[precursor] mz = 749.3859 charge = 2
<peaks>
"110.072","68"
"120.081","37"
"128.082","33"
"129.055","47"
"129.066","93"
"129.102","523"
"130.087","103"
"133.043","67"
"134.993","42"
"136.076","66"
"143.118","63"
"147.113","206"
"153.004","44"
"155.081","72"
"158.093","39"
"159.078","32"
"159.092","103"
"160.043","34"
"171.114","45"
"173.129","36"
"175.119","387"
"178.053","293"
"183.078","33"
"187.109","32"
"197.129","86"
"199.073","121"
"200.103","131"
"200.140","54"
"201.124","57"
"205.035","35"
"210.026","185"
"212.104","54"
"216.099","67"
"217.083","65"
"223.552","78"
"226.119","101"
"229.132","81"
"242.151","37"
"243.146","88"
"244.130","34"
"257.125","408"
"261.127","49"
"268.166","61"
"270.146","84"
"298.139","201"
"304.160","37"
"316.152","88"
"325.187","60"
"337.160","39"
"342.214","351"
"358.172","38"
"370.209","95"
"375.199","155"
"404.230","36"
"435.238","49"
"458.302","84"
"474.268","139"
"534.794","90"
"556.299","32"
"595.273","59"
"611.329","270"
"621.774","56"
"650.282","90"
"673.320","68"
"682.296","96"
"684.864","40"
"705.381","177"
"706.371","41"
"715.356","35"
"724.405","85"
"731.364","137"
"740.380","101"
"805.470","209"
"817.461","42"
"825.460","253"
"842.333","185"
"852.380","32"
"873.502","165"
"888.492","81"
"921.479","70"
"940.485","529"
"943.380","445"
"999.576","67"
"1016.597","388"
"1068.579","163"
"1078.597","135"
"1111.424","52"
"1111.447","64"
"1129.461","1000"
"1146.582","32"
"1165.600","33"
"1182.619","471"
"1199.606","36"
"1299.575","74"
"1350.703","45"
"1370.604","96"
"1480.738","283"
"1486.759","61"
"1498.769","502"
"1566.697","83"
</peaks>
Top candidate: [+42.0106]-SSVNKDTIHVAER
Match probability: 99%
Mods: acetylation on the N-terminus
Theoretical neutral mass: 1496.7583 Da
Backbone bonds with an ion: 12 of 12
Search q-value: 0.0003
Organism: Saccharomyces cerevisiae
Precursor neutral mass: 1496.757 Da
Stretches of unproven order: none
Fragment assignments:
| m/z | ion |
|---|---|
| 175.119 | y1 |
| 304.160 | y2 |
| 375.199 | y3 |
| 474.268 | y4 |
| 611.329 | y5 |
| 724.405 | y6 |
| 825.460 | y7 |
| 940.485 | y8 |
| 1068.579 | y9 |
| 534.794 | y9++ |
| 1182.619 | y10 |
| 684.864 | y12++ |
| 217.083 | b2 |
| 316.152 | b3 |
| 673.320 | b6 |
| 337.160 | b6++ |
| 158.093 | y1-NH3 |
| 358.172 | y3-NH3 |
| 404.230 | y7-H2O++ |
| 1165.600 | y10-NH3 |
| 1350.703 | y12-H2O |
| 199.073 | b2-H2O |
| 298.139 | b3-H2O |
| 740.380 | prec-H2O++ |
| 342.214 | internal-VNK |
| 110.072 | immonium H |

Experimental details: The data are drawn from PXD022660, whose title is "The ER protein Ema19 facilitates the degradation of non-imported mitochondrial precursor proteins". Species in the dataset: Chlamydomonas reinhardtii and Saccharomyces cerevisiae. The sample: material: cell lysate; medium: full medium with 2% glucose; extract: GFP-Trap co-immunoprecipitation, on-bead tryptic digest. The digestion used trypsin. MS used: Q Exactive HF. Where isotope peaks gave a fragment's charge, it was converted to its singly charged m/z.